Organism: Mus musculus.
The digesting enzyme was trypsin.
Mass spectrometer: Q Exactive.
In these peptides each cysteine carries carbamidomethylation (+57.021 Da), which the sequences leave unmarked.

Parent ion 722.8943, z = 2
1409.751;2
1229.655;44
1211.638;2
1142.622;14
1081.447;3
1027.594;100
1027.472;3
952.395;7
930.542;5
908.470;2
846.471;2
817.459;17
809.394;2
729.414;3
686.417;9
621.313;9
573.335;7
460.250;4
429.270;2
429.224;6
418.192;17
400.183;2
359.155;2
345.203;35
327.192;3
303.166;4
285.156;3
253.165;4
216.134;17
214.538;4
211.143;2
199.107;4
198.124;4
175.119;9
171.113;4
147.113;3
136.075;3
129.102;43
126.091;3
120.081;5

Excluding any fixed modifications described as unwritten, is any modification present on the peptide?
Yes, modified as follows: acetylation on K10.

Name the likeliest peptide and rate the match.
SKSDPIMLLK(ac)DR
Assignment confidence: confident

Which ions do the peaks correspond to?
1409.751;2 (unassigned)
1229.655;44 (y10)
1211.638;2 (y10-H2O)
1142.622;14 (y9)
1081.447;3 (unassigned)
1027.594;100 (y8)
1027.472;3 (unassigned)
952.395;7 (unassigned)
930.542;5 (y7)
908.470;2 (unassigned)
846.471;2 (unassigned)
817.459;17 (y6)
809.394;2 (unassigned)
729.414;3 (unassigned)
686.417;9 (y5)
621.313;9 (unassigned)
573.335;7 (y4)
460.250;4 (y3)
429.270;2 (unassigned)
429.224;6 (unassigned)
418.192;17 (b4)
400.183;2 (b4-H2O)
359.155;2 (unassigned)
345.203;35 (unassigned)
327.192;3 (unassigned)
303.166;4 (b3)
285.156;3 (b3-H2O)
253.165;4 (unassigned)
216.134;17 (b2)
214.538;4 (unassigned)
211.143;2 (int(PI))
199.107;4 (b2-NH3)
198.124;4 (b2-H2O)
175.119;9 (y1)
171.113;4 (unassigned)
147.113;3 (unassigned)
136.075;3 (unassigned)
129.102;43 (unassigned)
126.091;3 (imm. K(ac)-NH3)
120.081;5 (unassigned)